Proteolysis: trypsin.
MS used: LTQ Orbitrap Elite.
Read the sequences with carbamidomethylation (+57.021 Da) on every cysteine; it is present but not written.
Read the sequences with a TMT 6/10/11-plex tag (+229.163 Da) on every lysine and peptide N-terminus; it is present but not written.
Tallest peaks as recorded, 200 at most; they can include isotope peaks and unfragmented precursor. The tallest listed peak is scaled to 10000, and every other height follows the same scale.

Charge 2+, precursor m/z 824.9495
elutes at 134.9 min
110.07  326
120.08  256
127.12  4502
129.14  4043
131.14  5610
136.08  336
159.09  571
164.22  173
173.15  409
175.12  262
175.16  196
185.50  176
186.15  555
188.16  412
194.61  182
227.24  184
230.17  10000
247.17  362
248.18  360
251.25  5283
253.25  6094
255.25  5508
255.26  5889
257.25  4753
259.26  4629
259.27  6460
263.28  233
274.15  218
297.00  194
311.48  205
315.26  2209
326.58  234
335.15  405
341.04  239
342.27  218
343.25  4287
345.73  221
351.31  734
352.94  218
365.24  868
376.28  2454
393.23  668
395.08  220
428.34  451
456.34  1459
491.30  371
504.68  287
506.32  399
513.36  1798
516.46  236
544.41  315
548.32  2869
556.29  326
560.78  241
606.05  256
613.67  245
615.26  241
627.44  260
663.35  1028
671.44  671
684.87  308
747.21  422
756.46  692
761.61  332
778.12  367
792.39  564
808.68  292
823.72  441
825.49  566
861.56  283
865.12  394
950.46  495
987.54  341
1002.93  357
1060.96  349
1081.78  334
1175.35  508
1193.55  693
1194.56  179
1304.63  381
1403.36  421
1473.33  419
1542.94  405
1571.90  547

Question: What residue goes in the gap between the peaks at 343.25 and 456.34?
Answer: Subtraction gives 113.09, which matches the residue mass of leucine or isoleucine (L/I) (113.08).

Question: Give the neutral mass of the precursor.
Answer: 1647.884 Da, which is the difference m/z − 1.00728 multiplied by 2.

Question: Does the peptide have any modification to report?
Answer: Yes, it bears deamidation on N8.

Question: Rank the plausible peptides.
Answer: LIGWGTEN(+0.98)GDK, probability 99%

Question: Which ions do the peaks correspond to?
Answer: 127.12 -> reporter, 129.14 -> reporter, 131.14 -> reporter, 159.09 -> imm. W, 230.17 -> intact tag, 315.26 -> a1, 343.25 -> b1, 376.28 -> y1, 428.34 -> a2, 456.34 -> b2, 491.30 -> y2, 513.36 -> b3, 548.32 -> y3, 663.35 -> y4, 756.46 -> b5, 792.39 -> y5, 950.46 -> y7, 1193.55 -> y9, 1194.56 -> y9 13C

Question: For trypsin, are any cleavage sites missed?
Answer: No missed cleavages.